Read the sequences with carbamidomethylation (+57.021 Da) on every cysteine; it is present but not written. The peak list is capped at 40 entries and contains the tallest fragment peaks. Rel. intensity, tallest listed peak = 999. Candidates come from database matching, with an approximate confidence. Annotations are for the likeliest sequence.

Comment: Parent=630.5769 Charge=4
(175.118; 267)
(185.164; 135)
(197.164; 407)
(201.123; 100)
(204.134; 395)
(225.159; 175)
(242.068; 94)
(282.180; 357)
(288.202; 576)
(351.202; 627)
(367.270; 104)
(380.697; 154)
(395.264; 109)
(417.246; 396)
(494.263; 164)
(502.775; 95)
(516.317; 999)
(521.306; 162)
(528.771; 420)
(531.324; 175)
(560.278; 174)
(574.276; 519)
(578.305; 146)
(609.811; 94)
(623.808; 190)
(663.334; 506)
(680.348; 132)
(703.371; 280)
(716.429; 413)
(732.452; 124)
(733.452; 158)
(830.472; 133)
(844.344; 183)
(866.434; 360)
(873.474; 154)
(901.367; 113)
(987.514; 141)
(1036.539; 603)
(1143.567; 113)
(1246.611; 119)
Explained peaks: y1 +R (175.118), y2 +I (288.202), y3 +E (417.246), y4 +V (516.317), y6 +SL (716.429), y7 +N (830.472), b6 (663.334), b7++ +P (380.697), b8 +I (873.474), b9 +N (987.514), b9++ (494.263), b10++ +C (574.276), b11 +V (1246.611), b11++ (623.808), b12++ +I (680.348), y9-NH3++ (528.771), y10-NH3 (1143.567), int IS (201.123)
Assignment: AVHAHFPINCVISENNSLVEIR (prob. 99%)
Formula: C110H175N33O33S | Monoisotopic mass: 2518.2751 Da | Precursor error: +1.4 ppm | Intensity explained: 52% | Cleavages seen: 13 of 21 | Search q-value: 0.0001 | Protein match: Large ribosomal subunit protein uL6 (AaeL_AAEL007699, Q171B4) | Protein positions: 92-113 | Taxon: Aedes aegypti | Observed mass: 2518.278 Da

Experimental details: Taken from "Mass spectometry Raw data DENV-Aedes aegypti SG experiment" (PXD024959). Organisms in this study: Aedes aegypti and Dengue virus. Cleavage enzyme: trypsin.